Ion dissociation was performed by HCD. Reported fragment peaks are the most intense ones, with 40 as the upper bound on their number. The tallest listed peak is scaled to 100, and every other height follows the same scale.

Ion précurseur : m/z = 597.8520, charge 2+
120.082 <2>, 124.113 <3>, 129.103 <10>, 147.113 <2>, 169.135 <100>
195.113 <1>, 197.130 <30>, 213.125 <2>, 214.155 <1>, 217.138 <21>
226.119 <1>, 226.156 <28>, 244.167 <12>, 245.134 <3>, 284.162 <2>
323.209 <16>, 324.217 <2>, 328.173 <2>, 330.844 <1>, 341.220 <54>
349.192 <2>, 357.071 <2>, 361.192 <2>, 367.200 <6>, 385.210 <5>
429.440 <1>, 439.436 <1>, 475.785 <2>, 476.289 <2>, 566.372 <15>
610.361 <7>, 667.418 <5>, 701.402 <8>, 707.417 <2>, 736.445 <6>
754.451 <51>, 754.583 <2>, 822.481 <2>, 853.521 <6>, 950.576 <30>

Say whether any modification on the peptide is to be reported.
No reportable modification.

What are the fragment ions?
y(1)-H2O+: 129.103
y(1)+: 147.113
PV-CO internal: 169.135
PP internal: 195.113
PV internal: 197.130
a(2)+: 217.138
y(2)-H2O+: 226.156
y(2)+: 244.167
b(2)+: 245.134
PVS internal: 284.162
y(3)-H2O+: 323.209
MPV internal: 328.173
y(3)+: 341.220
PVST internal: 385.210
y(9)++: 475.785
y(5)+: 566.372
PVSTPK internal: 610.361
y(6)+: 667.418
y(7)-H2O+: 736.445
y(7)+: 754.451
y(8)+: 853.521
y(9)+: 950.576

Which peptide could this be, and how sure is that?
LMPVSTPKPPK (0.99)